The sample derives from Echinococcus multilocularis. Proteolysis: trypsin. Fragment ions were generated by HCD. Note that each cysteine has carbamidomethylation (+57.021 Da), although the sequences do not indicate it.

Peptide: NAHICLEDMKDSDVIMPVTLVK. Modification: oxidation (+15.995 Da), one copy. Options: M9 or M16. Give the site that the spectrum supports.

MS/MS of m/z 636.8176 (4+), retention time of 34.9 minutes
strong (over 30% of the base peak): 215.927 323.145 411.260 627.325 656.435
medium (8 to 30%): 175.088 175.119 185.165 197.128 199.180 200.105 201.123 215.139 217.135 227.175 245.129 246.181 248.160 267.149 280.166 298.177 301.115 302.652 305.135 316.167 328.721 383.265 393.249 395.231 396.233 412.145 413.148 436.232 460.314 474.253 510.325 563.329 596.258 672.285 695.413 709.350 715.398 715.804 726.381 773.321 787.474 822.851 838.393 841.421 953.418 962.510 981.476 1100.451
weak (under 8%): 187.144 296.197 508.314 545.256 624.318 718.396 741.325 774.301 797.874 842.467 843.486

When tested against b13^2 at 773.321, y7 at 787.474 and b9 at 1100.451, the placement at M9 holds and the placement at M16 does not. The modification resides on M9; written in full, NAHICLEDM(ox)KDSDVIMPVTLVK.

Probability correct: 0.99
Annotation: 246.181 [y2], 280.166 [int PVT-H2O], 298.177 [int PVT], 305.135 [b3-H2O], 323.145 [b3], 328.721 [y6^2], 411.260 [int PVTL], 436.232 [b4], 460.314 [y4], 596.258 [b5], 656.435 [y6], 672.285 [b11^2], 709.350 [b6], 715.804 [b12^2], 773.321 [b13^2], 787.474 [y7], 822.851 [b14^2], 838.393 [b7], 953.418 [b8], 1100.451 [b9]